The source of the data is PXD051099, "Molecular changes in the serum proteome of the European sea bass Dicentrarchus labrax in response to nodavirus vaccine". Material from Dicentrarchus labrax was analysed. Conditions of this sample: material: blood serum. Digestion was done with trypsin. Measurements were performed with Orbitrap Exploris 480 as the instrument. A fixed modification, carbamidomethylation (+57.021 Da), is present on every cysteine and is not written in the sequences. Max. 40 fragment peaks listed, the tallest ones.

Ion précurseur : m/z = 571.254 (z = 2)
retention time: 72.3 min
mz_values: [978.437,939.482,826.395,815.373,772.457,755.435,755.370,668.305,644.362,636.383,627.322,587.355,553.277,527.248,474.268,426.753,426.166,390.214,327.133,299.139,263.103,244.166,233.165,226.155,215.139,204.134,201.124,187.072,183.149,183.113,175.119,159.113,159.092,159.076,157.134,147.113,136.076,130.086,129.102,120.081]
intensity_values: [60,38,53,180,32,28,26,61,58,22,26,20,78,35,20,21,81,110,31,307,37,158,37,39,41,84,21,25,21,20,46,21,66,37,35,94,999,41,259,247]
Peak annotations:
147.113,y(1) +K
204.134,y(2) +G
390.214,y(3) +W
553.277,y(4) +Y
668.305,y(5) +D
815.373,y(6) +F
978.437,y(7) +Y
327.133,b(2) +YY
129.102,y(1)-18
130.086,y(1)-17
299.139,a(2)
263.103,FD internal
426.166,YFD internal
120.081,F immonium
136.076,Y immonium
159.092,W immonium
Sequence: YYFDYWGK
Chance of being right: 0.99
PTMs: none; Matched intensity: 76%; Bonds covered: 7 of 7; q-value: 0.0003; Order not shown by the fragments: none